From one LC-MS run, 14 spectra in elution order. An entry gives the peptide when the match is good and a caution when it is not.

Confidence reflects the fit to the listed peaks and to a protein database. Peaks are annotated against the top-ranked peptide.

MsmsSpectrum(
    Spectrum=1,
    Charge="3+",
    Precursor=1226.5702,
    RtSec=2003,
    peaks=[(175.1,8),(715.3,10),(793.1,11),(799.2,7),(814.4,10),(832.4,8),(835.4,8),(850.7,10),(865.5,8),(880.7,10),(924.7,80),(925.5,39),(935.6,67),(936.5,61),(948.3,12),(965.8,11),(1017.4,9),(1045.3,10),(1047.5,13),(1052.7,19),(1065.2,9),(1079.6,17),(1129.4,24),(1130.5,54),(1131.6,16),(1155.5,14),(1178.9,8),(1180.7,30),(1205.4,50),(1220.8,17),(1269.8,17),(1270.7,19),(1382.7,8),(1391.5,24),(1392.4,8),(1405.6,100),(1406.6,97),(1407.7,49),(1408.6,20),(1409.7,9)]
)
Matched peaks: nothing assigned
Suggested sequence: no reliable match

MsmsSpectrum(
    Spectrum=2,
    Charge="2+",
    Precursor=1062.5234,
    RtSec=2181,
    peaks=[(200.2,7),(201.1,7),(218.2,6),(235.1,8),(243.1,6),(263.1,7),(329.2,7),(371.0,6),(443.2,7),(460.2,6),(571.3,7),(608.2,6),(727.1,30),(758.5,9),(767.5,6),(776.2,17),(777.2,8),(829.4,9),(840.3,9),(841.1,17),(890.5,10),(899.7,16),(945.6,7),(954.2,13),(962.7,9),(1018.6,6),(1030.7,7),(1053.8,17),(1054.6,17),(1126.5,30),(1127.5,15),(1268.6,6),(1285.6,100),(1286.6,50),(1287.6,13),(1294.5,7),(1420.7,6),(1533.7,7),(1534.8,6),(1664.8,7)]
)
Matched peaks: nothing assigned
Suggested sequence: none found

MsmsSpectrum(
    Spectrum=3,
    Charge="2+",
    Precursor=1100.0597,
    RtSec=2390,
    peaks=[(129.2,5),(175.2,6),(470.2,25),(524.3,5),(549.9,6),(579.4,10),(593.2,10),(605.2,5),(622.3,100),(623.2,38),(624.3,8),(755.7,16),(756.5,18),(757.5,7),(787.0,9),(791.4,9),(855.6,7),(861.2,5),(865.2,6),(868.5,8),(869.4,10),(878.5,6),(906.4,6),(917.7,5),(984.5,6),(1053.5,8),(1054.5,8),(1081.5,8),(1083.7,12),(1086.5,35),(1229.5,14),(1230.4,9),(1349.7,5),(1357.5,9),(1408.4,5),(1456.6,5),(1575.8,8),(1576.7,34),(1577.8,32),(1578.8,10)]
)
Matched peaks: 175.2 is y1+ | 791.4 is y7+ | 906.4 is y8+ | 1229.5 is y11+ | 1357.5 is y12+ | 1456.6 is y13+ | 878.5 is y16++ | 1408.4 is b13+ | 755.7 is b14++ | 869.4 is y16-H2O++ | 1230.4 is y11+ M+1
Suggested sequence: TLNDAVEVKHADN(deam)TLTFGPR (prob. 0.80)

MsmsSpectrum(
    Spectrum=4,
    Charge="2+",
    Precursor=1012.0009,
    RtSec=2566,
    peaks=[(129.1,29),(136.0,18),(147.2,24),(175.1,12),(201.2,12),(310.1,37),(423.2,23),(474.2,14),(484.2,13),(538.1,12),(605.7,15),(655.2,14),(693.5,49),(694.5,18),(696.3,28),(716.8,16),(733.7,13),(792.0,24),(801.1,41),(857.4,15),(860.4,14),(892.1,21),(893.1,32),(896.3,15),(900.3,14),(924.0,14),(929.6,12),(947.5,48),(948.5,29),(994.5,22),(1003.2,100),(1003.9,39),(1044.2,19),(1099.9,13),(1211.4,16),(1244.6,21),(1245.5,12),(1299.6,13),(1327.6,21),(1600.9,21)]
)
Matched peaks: 147.2 is y1+ | 310.1 is y2+ | 423.2 is y3+ | 538.1 is y4+ | 696.3 is y6+ | 896.3 is y8+ | 947.5 is y16++ | 900.3 is b7+ | 1327.6 is b11+ | 1600.9 is b14+ | 801.1 is b14++ | 857.4 is b15++ | 129.1 is y1-H2O+ | 716.8 is y13-H2O++ | 1211.4 is b10-NH3+ | 1299.6 is a11+ | 1003.2 is precursor-H2O++ | 1003.9 is precursor-NH3++ | 136.0 is immonium Y
Suggested sequence: Q(deam)WQERGNNLTVSADLYK (prob. 0.65); QWQERGN(deam)NLTVSADLYK (prob. 0.25); QWQ(deam)ERGNNLTVSADLYK (prob. 0.05)

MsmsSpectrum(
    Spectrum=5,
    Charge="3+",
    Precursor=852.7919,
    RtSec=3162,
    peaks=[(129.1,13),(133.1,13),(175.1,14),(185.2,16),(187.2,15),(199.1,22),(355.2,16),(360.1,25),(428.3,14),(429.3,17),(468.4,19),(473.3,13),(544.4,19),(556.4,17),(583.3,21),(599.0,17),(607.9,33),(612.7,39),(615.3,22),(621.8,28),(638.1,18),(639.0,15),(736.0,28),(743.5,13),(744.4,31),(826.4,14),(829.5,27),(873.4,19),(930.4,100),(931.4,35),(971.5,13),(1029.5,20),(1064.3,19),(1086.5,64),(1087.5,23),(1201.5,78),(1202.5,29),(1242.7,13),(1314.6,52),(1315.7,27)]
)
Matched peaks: 175.1 is y1+ | 360.1 is y3+ | 473.3 is y4+ | 544.4 is y5+ | 615.3 is y6+ | 744.4 is y7+ | 873.4 is y8+ | 930.4 is y9+ | 1029.5 is y10+ | 1086.5 is y11+ | 1201.5 is y12+ | 1314.6 is y13+ | 355.2 is b3+ | 468.4 is b4+ | 583.3 is b5+ | 826.4 is b7+ | 1242.7 is b11+ | 621.8 is b11++ | 736.0 is b13++ | 971.5 is b18++ | 129.1 is a1+ | 931.4 is y9+ M+1 | 1087.5 is y11+ M+1 | 1202.5 is y12+ M+1 | 1315.7 is y13+ M+1
Suggested sequence: RVVIN(deam)KDTTTIIDGVGEEAAIQGR (prob. 0.90)
Mods: deamidation on N5 | Elemental formula: C108H186N32O39

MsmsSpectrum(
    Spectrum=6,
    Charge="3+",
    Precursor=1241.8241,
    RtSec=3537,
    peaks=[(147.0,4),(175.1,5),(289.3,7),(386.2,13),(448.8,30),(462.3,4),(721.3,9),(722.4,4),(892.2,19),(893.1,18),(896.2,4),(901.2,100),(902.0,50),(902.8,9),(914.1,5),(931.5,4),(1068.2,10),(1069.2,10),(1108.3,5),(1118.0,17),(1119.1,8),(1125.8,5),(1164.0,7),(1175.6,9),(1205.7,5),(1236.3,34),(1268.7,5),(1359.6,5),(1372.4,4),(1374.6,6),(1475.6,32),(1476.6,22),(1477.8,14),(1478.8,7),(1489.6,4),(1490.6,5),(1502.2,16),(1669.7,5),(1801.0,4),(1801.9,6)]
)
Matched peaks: 175.1 is y1+ | 462.3 is y3+ | 896.2 is y7+ | 448.8 is y7++ | 1118.0 is y19++ | 1175.6 is y20++ | 1502.2 is y27++ | 1669.7 is y30++ | 386.2 is b4+ | 721.3 is b7+ | 1374.6 is b14+ | 1489.6 is b15+ | 1108.3 is y9-H2O+ | 722.4 is b7+ M+1 | 1490.6 is b15+ M+1
Suggested sequence: RGGDGYDGGYGGFDDYGGYNNYGYGN(deam)DGFDDRMR (prob. 0.20); RGGDGYDGGYGGFDDYGGYN(deam)NYGYGNDGFDDRMR (prob. 0.15); RGGDGYDGGYGGFDDYGGYNN(deam)YGYGNDGFDDRMR (prob. 0.15)

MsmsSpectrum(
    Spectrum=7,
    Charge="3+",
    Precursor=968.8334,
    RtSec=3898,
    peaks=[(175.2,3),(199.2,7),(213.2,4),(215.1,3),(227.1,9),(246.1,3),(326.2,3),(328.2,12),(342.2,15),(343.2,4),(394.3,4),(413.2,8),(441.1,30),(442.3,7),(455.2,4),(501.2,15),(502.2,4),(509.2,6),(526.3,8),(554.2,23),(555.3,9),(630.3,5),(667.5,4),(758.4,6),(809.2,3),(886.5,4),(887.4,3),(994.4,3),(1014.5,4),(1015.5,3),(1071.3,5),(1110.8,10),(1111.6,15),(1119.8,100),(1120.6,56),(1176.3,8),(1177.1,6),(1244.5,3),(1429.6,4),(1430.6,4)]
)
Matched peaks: 175.2 is y1+ | 246.1 is y2+ | 501.2 is y5+ | 630.3 is y6+ | 758.4 is y7+ | 886.5 is y8+ | 1014.5 is y9+ | 1244.5 is y11+ | 1429.6 is y13+ | 1119.8 is y20++ | 1176.3 is y21++ | 227.1 is b2+ | 342.2 is b3+ | 441.1 is b4+ | 554.2 is b5+ | 667.5 is b6+ | 199.2 is a2+ | 413.2 is a4+ | 526.3 is a5+ | 1110.8 is y20-H2O++ or y20-NH3++ | 442.3 is b4+ M+1 | 502.2 is y5+ M+1 | 555.3 is b5+ M+1 | 887.4 is y8+ M+1 | 1015.5 is y9+ M+1 | 1430.6 is y13+ M+1
Suggested sequence: ILDVLIPPAKN(deam)NWGQTEQQQEPSAAR (prob. 0.40); ILDVLIPPAKNNWGQ(deam)TEQQQEPSAAR (prob. 0.25); ILDVLIPPAKNN(deam)WGQTEQQQEPSAAR (prob. 0.20)

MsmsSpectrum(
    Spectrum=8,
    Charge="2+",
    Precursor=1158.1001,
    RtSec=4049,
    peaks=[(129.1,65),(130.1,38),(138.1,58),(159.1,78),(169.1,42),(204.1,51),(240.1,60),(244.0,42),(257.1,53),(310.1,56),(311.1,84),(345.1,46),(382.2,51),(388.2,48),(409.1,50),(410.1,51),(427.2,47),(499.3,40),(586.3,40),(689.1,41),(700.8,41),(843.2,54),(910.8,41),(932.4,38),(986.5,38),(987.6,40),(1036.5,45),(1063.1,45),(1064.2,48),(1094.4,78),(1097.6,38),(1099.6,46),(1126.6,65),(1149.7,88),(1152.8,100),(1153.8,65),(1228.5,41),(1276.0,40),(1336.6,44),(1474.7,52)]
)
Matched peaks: 388.2 is y3+ | 986.5 is y9+ | 1099.6 is y10+ | 257.1 is b2+ | 427.2 is b4+ | 129.1 is y1-H2O+ | 240.1 is b2-NH3+ | 310.1 is b3-H2O+ | 311.1 is b3-NH3+ | 409.1 is b4-H2O+ | 410.1 is b4-NH3+
Suggested sequence: QQAVNQTATSDALANQLTALQK selected as M+1 (prob. 0.20); QQAVNQTATSDALAN(deam)QLTALQK (prob. 0.20); QQAVNQTATSDALANQ(deam)LTALQK (prob. 0.10); QQAVN(deam)QTATSDALANQLTALQK (prob. 0.10)

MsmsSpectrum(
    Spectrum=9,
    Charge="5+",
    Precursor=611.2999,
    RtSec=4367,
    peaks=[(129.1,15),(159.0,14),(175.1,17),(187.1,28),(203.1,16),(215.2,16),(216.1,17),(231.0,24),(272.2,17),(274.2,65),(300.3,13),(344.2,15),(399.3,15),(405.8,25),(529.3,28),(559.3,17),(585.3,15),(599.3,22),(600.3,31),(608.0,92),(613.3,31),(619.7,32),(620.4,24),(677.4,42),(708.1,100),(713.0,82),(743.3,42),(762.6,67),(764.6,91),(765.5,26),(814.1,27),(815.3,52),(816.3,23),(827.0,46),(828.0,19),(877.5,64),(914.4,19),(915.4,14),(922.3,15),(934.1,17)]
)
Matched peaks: 175.1 is y1+ | 274.2 is y2+ | 677.4 is y12++ | 713.0 is y13++ | 762.6 is y14++ | 827.0 is y15++ | 877.5 is y16++ | 934.1 is y17++ | 743.3 is b7+ | 815.3 is b15++ | 608.0 is precursor-H2O^5
Suggested sequence: FAHSN(deam)GQLNDTLTEVADGTLRDLGHDVR (prob. 0.35)

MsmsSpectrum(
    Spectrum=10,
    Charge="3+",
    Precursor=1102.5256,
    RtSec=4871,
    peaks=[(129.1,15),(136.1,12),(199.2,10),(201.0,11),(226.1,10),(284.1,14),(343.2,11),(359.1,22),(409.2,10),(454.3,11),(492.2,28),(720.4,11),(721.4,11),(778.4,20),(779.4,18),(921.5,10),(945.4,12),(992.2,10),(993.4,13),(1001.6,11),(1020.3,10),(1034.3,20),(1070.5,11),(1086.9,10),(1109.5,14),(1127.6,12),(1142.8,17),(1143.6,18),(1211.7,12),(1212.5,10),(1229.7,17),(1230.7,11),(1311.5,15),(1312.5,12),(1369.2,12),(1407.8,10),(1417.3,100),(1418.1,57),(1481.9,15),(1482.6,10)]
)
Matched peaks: 492.2 is y4+ | 720.4 is y6+ | 1034.3 is y9+ | 1109.5 is y19++ | 1229.7 is y22++ | 1311.5 is y23++ | 1417.3 is y25++ | 945.4 is y25+++ | 1481.9 is y26++ | 343.2 is b4+ | 1086.9 is b20++ | 129.1 is y1-H2O+ | 1482.6 is y13-H2O+ | 454.3 is b5-H2O+ | 1070.5 is b11-H2O+ | 136.1 is immonium Y
Suggested sequence: IGTAEPDYGALYEGRNPGFYVEANPMPTFK selected as M+1 (prob. 0.60); IGTAEPDYGALYEGRN(deam)PGFYVEANPMPTFK (prob. 0.25)

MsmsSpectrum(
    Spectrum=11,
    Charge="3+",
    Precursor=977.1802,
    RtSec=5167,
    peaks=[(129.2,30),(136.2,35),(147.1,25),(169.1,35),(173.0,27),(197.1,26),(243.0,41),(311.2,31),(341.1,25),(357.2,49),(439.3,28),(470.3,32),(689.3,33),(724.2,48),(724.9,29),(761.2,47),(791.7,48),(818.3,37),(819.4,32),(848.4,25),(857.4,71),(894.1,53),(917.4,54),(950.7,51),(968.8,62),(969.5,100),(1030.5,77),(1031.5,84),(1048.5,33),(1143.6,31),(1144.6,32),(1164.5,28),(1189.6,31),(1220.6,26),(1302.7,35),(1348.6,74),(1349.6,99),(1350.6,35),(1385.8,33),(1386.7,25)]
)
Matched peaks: 147.1 is y1+ | 689.3 is y7+ | 818.3 is y8+ | 917.4 is y9+ | 1030.5 is y10+ | 1143.6 is y11+ | 1385.8 is y13+ | 791.7 is y15++ | 470.3 is b4+ | 761.2 is b6+ | 1048.5 is b9+ | 1220.6 is b11+ | 1348.6 is b12+ | 894.1 is b16++ | 950.7 is b17++ | 341.1 is a3+ | 129.2 is a1+ or y1-H2O+ | 136.2 is immonium Y | 1386.7 is y13+ M+1
Suggested sequence: RLVTYQTDAN(deam)GQPVNQILVEAATDIAK (prob. 0.40)

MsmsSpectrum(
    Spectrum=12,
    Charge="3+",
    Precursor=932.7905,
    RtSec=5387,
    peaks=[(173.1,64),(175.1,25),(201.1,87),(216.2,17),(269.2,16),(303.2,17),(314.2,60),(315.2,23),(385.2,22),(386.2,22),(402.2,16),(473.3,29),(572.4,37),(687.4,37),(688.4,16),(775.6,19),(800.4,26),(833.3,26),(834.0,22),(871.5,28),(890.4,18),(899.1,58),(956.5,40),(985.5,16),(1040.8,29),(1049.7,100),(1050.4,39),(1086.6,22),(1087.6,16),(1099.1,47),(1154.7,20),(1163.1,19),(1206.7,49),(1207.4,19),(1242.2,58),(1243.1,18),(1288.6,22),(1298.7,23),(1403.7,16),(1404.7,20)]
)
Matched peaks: 175.1 is y1+ | 303.2 is y2+ | 402.2 is y3+ | 473.3 is y4+ | 572.4 is y5+ | 687.4 is y6+ | 800.4 is y7+ | 871.5 is y8+ | 985.5 is y9+ | 1086.6 is y10+ | 1288.6 is y12+ | 1403.7 is y13+ | 833.3 is y15++ | 899.1 is y16++ | 956.5 is y17++ | 1049.7 is y18++ | 1099.1 is y19++ | 1206.7 is y21++ | 1242.2 is y22++ | 1298.7 is y23++ | 201.1 is b2+ | 314.2 is b3+ | 385.2 is b4+ | 173.1 is a2+ | 688.4 is y6+ M+1 | 1087.6 is y10+ M+1
Suggested sequence: SLIASQVWDMN(deam)FDSDTNAIDVAVKR (prob. 0.95)
Mods: deamidation on N11 | Elemental formula: C121H190N32O42S | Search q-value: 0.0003

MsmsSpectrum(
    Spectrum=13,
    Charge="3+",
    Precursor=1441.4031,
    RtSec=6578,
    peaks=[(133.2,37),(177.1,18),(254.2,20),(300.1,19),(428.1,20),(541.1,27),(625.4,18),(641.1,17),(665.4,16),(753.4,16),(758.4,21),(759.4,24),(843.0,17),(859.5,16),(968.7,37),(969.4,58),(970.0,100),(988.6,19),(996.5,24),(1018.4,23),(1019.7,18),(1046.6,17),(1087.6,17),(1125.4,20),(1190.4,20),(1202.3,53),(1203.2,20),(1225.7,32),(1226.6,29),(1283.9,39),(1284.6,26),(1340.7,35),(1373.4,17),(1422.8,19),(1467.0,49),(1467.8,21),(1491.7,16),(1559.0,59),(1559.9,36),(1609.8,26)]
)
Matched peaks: 1018.4 is y9+ | 1046.6 is y18++ | 1202.3 is y21++ | 1283.9 is y22++ | 1467.0 is y26++ | 1559.0 is y28++ | 1609.8 is y29++ | 428.1 is b4+ | 541.1 is b5+ | 625.4 is b6-NH3+ | 753.4 is b7-NH3+ | 1284.6 is b12-H2O+ | 1422.8 is b26-H2O++
Suggested sequence: AIENLTQGNYTPSPGVIYPTLDFLQEQSLITIREEEGGK selected as M+1 (prob. 0.35)

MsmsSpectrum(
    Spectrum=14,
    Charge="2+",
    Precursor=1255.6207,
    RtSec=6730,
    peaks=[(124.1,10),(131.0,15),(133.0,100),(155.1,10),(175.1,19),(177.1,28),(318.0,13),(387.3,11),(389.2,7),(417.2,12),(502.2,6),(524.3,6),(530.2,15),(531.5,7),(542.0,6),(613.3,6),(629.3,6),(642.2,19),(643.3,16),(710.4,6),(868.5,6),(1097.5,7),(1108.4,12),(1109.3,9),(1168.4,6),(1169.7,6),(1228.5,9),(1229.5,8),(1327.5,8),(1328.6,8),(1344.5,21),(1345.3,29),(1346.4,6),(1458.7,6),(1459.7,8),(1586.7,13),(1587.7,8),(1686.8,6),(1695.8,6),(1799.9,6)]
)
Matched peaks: 175.1 is y1+ | 387.3 is y3+ | 524.3 is y4+ | 710.4 is y5+ | 868.5 is y7+ | 1097.5 is y9+ | 1228.5 is y10+ | 1327.5 is y11+ | 1458.7 is y12+ | 1686.8 is y14+ | 1799.9 is y15+ | 1108.4 is y19++ | 1168.4 is b20++ | 1695.8 is b15-H2O+ | 1229.5 is y10+ M+1 | 1328.6 is y11+ M+1
Suggested sequence: FFPGYVLVQ(deam)MVMNDASWHLVR (prob. 0.70); FFPGYVLVQMVMN(deam)DASWHLVR (prob. 0.10)

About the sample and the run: The proteins underwent trypsin digestion. MS instrument: Orbitrap Fusion | fragmentation: HCD. Low-resolution MS/MS; allow 0.5 m/z on fragment masses.